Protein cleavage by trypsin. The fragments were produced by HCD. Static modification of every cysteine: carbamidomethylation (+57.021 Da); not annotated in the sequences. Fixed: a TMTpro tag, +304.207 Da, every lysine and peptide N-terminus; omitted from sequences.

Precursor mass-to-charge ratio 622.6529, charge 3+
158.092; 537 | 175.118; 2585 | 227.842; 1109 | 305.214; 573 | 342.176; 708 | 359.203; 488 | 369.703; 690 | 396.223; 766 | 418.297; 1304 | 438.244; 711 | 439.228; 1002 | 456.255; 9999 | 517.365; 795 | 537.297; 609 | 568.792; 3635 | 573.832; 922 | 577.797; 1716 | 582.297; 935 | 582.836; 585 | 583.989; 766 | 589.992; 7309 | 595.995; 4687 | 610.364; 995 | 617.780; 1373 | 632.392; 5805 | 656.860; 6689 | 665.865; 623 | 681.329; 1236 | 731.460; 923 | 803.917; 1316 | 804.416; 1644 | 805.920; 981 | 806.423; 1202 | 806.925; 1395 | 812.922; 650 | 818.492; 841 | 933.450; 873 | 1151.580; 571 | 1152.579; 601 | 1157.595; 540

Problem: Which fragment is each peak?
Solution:
175.118	y1+
359.203	y3+
456.255	y4+
617.780	y11++
418.297	b1+
517.365	b2+
632.392	b3+
731.460	b4+
818.492	b5+
158.092	y1-NH3+
342.176	y3-NH3+
438.244	y4-H2O+
439.228	y4-NH3+
582.297	y6-H3PO4+
369.703	y7-H3PO4++
568.792	y11-H3PO4++
656.860	b10-H3PO4++
589.992	precursor-H3PO4+++
305.214	cleaved tag

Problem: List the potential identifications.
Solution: LVDVSPDRGS[Phospho]PPSR (firm)